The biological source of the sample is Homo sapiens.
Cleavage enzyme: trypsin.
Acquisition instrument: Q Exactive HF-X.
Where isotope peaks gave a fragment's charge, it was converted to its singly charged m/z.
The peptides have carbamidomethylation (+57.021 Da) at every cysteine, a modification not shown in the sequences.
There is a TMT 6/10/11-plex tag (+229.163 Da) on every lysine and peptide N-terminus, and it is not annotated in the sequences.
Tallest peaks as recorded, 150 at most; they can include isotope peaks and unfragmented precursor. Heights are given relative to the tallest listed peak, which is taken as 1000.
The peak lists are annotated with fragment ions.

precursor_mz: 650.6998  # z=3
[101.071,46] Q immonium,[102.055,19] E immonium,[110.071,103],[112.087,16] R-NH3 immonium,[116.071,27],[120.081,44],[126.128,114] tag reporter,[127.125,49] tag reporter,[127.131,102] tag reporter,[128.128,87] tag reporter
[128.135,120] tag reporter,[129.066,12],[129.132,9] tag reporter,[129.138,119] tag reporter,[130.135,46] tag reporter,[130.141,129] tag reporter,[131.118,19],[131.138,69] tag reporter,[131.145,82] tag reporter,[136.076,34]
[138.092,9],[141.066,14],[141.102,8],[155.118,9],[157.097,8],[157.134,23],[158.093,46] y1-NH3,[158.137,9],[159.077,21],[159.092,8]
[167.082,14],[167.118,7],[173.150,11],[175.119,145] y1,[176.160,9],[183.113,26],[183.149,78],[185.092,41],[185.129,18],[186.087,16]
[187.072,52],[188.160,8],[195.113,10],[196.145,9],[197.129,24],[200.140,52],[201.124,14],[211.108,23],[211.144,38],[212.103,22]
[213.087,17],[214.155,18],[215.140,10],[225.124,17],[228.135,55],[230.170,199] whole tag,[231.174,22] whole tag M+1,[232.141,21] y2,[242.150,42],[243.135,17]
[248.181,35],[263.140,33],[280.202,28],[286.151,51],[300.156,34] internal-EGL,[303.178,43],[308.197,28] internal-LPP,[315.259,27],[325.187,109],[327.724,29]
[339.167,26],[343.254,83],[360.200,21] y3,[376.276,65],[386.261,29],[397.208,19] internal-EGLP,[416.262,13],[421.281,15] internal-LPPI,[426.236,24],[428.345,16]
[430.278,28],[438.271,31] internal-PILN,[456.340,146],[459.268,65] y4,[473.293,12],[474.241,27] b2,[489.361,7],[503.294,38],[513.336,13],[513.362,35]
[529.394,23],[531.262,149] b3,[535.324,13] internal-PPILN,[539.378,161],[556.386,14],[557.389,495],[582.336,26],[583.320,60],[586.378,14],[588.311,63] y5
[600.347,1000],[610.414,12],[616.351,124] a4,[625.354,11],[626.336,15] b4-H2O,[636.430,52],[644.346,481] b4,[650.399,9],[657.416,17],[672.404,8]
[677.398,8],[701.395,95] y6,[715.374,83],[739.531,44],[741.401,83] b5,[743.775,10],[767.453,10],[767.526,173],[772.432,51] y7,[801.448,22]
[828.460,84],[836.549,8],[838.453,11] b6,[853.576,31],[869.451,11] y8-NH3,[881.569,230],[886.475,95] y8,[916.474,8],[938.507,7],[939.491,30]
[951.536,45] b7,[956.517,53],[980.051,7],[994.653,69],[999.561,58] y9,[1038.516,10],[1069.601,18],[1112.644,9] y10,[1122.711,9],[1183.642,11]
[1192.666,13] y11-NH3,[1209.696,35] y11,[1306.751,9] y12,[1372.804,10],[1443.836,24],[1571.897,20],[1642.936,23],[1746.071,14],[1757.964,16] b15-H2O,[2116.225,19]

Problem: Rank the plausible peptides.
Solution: DEGLPPILNALEVQGR (prob. 99%)